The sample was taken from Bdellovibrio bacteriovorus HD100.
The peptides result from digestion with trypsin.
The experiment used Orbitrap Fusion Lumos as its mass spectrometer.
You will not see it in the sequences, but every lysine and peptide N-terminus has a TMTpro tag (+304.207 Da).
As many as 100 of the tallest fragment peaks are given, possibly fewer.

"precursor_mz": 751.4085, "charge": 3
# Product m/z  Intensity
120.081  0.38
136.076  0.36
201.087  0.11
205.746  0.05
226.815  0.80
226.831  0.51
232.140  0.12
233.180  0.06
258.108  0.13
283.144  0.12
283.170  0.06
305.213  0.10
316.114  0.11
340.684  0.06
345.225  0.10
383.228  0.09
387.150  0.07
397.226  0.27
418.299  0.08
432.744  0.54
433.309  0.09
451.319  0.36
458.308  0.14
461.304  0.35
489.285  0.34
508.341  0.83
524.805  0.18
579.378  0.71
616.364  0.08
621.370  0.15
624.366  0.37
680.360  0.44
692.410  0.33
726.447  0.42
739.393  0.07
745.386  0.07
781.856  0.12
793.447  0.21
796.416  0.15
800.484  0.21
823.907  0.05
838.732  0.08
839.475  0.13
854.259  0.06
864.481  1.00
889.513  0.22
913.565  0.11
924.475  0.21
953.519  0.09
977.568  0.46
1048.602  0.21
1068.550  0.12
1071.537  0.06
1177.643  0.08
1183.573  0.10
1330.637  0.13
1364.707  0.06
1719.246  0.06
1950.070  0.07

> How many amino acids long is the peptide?
15 residues.

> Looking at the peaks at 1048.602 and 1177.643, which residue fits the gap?
Spacing 129.041 -> glutamate (E), residue mass 129.043.

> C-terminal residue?
Lysine, i.e. K.

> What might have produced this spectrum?
LM[Oxidation]DLAIAEGEYFAGK
Probability correct: 99%

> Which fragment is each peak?
mz,ion
451.32,y1
508.34,y2
579.38,y3
726.45,y4
889.51,y5
418.30,b1
680.36,b3
793.45,b4
864.48,b5
977.57,b6
1048.60,b7
1177.64,b8
433.31,y1-H2O
616.36,b3-CH4SO
800.48,b5-CH4SO
913.57,b6-CH4SO
201.09,internal AE
258.11,internal AEG
316.11,internal EGE
387.15,internal AEGE
120.08,immonium F
136.08,immonium Y
305.21,tag ion

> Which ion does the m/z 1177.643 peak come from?
The ion b8 accounts for m/z 1177.643: the first 8 residues (LMDLAIAE), charge 1+.

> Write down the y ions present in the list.
y1, y2, y3, y4 and y5.

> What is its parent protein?
Poxvirus G6 (Bd3605, Q6MHE4), residues 95 to 109.

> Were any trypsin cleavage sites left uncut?
Zero.